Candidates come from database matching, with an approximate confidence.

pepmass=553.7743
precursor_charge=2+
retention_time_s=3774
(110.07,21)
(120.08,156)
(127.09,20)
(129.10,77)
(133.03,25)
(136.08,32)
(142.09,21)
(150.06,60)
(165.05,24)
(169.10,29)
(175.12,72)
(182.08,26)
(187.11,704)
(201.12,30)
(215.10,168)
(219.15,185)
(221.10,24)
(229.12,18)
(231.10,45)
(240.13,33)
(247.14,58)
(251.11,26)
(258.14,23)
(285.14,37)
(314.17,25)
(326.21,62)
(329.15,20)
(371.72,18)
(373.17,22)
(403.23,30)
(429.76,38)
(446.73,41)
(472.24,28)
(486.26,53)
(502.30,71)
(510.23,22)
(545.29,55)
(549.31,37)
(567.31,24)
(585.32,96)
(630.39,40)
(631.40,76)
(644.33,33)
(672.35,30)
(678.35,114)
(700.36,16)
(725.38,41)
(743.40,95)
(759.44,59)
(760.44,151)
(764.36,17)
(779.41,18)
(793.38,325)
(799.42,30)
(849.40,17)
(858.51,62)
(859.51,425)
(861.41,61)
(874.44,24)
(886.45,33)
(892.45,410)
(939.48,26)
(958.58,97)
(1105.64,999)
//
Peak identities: y1 +M at 150.06; y2 +A at 221.10; y5 +KIS at 549.31; y6 +E at 678.35; y7 +D at 793.38; y8 +V at 892.45; y8 2+ at 446.73; b2 +DV at 215.10; b3 +V at 314.17; b7 at 799.42; b8 +S at 886.45; y8-H2O at 874.44; b9-H2O at 939.48; a2 at 187.11; internal DEK at 373.17; internal VDEK at 472.24; internal DEKI at 486.26
Top hit: DVVDEKISAM
Match probability: 99%
Modifications: none
Formula: C46H79N11O18S
Calculated monoisotopic mass: 1105.5325 Da
Precursor error: +1.4 ppm
Share of listed intensity explained: 37%
Cleavages seen: 7 of 9
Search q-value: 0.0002
Protein: Trafficking protein particle complex subunit 2-like protein (TRAPPC2L, Q9UL33)
Position in protein: 37-46
Species: Homo sapiens
Observed mass: 1105.534 Da
Order taken from the database: D1-V2, K6-I7
Further peaks fit a co-eluting peptide: FVVEKVLDR [z=2] - y1 at 175.12; b2 at 247.14; y3 at 403.23; y4 at 502.30; y5 at 630.39; y6 at 759.44; y7 at 858.51

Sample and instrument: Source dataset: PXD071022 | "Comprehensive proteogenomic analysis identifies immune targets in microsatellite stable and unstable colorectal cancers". The material is from Homo sapiens. Conditions of this sample: material: primary tumor tissue (colon); clinical group: colorectal adenocarcinoma; extract: HLA class I peptides (W6/32 immunoprecipitation). The experiment did not involve protease digestion of the sample. Spectra from Orbitrap Ascend.